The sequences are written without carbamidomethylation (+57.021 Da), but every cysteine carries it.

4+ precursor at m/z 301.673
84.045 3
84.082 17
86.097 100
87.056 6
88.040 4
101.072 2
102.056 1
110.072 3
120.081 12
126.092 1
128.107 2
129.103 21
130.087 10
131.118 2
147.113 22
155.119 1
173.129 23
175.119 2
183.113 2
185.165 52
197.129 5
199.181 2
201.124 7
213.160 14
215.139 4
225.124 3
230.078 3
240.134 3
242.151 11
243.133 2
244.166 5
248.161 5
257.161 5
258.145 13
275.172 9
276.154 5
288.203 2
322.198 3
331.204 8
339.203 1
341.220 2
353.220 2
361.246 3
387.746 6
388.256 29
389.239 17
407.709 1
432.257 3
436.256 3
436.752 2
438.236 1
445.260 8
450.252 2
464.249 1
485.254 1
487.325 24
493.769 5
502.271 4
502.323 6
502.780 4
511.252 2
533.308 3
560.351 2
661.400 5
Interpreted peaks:
86.097: Imm-L/I
173.129: a2
147.113: y1
129.103: y1-H2O
84.082: Imm-K-NH3
258.145: y2-H2O
130.087: y1-NH3
331.204: y5^2+
445.260: y7^2+
201.124: b2
387.746: y6^2+
87.056: Imm-N
661.400: y5
493.769: y8-NH3^2+
276.154: y2
197.129: int(IT-H2O)
88.040: Imm-D
215.139: int(IT)
84.045: Imm-E-H2O
432.257: y3
436.256: y7-H2O^2+
322.198: y5-H2O^2+
230.078: int(ND)
560.351: y4
183.113: b2-H2O
102.056: Imm-E
Top candidate: SLNDITKREK (confident)
Matched intensity: 54%
Bond coverage: 8 of 9
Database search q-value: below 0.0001

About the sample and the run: The biological source of the sample is Mus musculus. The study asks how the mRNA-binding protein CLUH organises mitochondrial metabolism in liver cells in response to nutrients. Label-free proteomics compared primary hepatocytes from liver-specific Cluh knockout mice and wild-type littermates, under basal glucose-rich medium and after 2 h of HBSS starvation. Recorded for this sample: material: primary hepatocytes; genotype: liver-specific Cluh knockout. Peptides were produced with trypsin as the protease. Acquisition details: instrument Q Exactive, fragmentation HCD.